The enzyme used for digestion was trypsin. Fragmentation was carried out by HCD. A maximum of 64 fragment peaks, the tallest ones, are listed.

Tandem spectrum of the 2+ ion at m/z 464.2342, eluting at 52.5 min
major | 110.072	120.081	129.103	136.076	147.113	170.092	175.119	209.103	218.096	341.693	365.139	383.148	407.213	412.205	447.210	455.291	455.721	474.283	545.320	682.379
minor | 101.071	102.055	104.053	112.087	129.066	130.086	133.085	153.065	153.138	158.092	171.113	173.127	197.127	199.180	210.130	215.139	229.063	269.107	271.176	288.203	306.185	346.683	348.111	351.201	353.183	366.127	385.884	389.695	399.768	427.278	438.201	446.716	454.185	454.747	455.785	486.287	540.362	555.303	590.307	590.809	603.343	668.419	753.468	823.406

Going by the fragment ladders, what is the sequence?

The neutral mass of the precursor (m/z 464.2342, 2+) is 926.454 Da.

y series, read from the C-terminus, starting from water plus a proton (19.018):
y1 175.119: +156.101 = R
y2 288.203: +113.084 = L/I
y3 474.283: +186.080 = W
y4 545.320: +71.037 = A
y5 682.379: +137.059 = H
Last y ion to whole peptide (MH+): 245.08 = a mass that would fit M + N

Stepping through the b ions from the N-terminus, beginning from a proton (1.007):
b? 383.148: +382.141 = a gap, left open
b? 454.185: +71.037 = A
From the last b ion to the whole peptide (MH+ - H2O): 455.27 = a gap, left open

Combined: [245.08]HAWLR. These steps give only the mass of each gap. L = Leu or Ile.

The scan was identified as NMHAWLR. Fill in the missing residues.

The gap of 245.08 is NM, calculated 245.083.
The peptide's calculated mass is 926.454 Da.

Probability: 0.99
Fragment annotation: 175.119 y1, 288.203 y2, 474.283 y3, 545.320 y4, 682.379 y5, 341.693 y5²⁺, 407.213 y6²⁺, 383.148 b3, 454.185 b4, 158.092 y1-NH3, 271.176 y2-NH3, 229.063 b2-NH3, 365.139 b3-H2O, 366.127 b3-NH3, 218.096 a2, 455.721 parent-NH3²⁺, 209.103 internal-HA, 269.107 internal-MH, 104.053 imm M, 110.072 imm H, 112.087 imm R-NH3